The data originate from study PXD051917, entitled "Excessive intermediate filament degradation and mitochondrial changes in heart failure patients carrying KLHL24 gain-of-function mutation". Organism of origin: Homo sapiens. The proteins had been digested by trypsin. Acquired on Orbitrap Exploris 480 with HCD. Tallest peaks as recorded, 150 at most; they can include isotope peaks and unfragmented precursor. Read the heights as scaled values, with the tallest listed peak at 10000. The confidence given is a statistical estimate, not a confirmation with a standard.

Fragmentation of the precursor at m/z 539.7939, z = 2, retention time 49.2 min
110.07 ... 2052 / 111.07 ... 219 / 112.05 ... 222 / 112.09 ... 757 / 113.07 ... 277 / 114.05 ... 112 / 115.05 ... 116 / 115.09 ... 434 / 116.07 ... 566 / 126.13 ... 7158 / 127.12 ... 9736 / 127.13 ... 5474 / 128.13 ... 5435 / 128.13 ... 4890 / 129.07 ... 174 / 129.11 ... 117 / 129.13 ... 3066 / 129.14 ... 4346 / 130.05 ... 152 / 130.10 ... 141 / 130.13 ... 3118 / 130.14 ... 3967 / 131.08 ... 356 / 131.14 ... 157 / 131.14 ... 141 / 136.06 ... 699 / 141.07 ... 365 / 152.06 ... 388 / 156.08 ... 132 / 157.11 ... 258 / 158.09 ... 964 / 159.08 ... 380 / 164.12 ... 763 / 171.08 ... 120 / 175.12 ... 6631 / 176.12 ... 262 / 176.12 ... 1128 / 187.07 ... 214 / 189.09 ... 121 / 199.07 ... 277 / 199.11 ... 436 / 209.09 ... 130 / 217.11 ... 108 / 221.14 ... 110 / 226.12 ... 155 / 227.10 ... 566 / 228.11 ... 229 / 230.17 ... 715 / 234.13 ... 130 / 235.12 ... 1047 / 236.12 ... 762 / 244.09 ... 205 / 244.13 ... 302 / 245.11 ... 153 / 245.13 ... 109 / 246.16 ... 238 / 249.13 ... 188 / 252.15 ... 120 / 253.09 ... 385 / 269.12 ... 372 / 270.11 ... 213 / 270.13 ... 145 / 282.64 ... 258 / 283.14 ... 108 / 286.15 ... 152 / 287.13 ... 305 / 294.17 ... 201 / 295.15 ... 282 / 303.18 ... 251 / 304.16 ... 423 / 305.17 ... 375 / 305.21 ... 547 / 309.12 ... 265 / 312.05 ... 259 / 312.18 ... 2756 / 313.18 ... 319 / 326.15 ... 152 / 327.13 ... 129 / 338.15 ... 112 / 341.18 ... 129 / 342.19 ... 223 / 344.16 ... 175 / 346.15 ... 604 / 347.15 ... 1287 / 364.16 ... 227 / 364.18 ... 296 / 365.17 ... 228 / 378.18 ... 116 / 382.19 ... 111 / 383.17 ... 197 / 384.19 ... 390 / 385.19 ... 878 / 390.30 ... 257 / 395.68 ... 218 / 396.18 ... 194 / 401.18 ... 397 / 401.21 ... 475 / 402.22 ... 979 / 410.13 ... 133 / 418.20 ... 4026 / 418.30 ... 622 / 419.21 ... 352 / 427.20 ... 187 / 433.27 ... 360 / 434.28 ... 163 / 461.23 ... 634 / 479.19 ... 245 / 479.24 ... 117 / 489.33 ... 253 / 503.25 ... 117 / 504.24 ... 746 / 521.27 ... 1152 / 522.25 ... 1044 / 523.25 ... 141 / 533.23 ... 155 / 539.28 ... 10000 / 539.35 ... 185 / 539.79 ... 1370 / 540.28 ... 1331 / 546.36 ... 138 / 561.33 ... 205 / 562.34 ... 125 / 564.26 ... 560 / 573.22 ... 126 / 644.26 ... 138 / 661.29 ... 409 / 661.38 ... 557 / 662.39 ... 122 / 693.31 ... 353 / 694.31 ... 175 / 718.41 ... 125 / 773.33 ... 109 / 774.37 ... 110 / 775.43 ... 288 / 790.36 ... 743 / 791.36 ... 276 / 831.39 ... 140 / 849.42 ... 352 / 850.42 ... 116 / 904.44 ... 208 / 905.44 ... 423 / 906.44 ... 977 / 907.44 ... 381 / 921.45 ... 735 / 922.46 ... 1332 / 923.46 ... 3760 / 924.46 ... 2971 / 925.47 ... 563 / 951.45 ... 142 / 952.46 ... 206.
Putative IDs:
  [TMTpro]-LAGDGGER: 99%
Modifications: a TMTpro tag on the N-terminus
Formula: C38[13C]7H76N12[15N]2O16
Calculated mass: 1077.5739 Da
Bond coverage: 7 of 7
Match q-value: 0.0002
Protein: Unconventional myosin-XVIIIb (MYO18B, Q8IUG5)
Position in protein: 2533-2540
Species: Homo sapiens
Measured neutral mass: 1077.573 Da
Residues whose order the peaks leave open: none
Labelled peaks: y1 175.12, y2 304.16, y4 418.20, y5 533.23, y7 661.29, b1 418.30, b2 489.33, b3 546.36, b4 661.38, b5 718.41, b6 775.43, y1-18 157.11, y1-17 158.09, y2-18 286.15, y2-17 287.13, y3-17 344.16, y4-17 401.18, y6-17 573.22, y7-17 644.26, a1 390.30, prec(2+) 539.79, internal-AGD 244.09, imm R-17 112.09, imm R 129.11, whole tag 305.21, tag reporter 126.13, tag reporter 127.12, tag reporter 127.13, tag reporter 128.13, tag reporter 128.13, tag reporter 129.13, tag reporter 129.14, tag reporter 130.13, tag reporter 130.14, tag reporter 131.14, tag reporter 131.14, y1 iso1 176.12, y4 iso1 419.21, b4 iso1 662.39